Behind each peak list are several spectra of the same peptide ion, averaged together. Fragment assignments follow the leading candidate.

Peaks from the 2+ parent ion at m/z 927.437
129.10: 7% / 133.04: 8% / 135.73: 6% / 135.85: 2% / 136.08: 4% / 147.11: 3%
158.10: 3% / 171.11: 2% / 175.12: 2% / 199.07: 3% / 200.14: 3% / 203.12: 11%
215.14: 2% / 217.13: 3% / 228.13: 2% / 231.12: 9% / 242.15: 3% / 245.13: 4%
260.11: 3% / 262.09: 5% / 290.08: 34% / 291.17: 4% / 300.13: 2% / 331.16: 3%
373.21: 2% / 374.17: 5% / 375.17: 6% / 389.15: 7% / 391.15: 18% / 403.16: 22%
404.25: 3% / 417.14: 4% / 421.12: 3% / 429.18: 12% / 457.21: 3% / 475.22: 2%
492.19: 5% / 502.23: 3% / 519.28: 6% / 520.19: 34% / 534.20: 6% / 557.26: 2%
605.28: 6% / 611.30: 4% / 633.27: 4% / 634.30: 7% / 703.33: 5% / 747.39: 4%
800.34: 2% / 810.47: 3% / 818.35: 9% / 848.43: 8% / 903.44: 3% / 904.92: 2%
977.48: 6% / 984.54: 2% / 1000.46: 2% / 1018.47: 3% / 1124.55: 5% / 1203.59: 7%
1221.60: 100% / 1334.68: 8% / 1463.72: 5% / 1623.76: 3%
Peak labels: y1 147.11, y3 291.17, y4 404.25, y5 519.28, y6 634.30, y7 747.39, y8 848.43, y9 977.48, y10 1124.55, y11 1221.60, y11^2+ 611.30, y12 1334.68, y13 1463.72, y14 1623.76, b2 231.12, b3 391.15, b4 520.19, b5 633.27, y1-H2O 129.10, y11-H2O 1203.59, a2 203.12, a4 492.19, a5 605.28, int(TL) 215.14, int(PF-CO) 217.13, int(PF) 245.13, int(VC[+57.0215]) 260.11, int(C[+57.0215]E-CO) 262.09, int(C[+57.0215]E) 290.08, int(PFE) 374.17, int(VC[+57.0215]E) 389.15, int(C[+57.0215]EI) 403.16, int(PFET) 475.22, int(VC[+57.0215]EI) 502.23, int(PFETLD) 703.33, imm. C(cam) 133.04
Proposed peptides:
#1 MVC[+57.0215]EIPFETLDDLSGK, 99%
Calculated mass: 1852.8587 Da; Bond coverage: 13 of 15; Protein match: Fumarate and nitrate reduction regulatory protein (fnr, P0A9E5); Taxon: Escherichia coli; Order not shown by the fragments: M1-V2, S14-G15

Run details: Species sampled: Escherichia coli. The fragments were produced by HCD.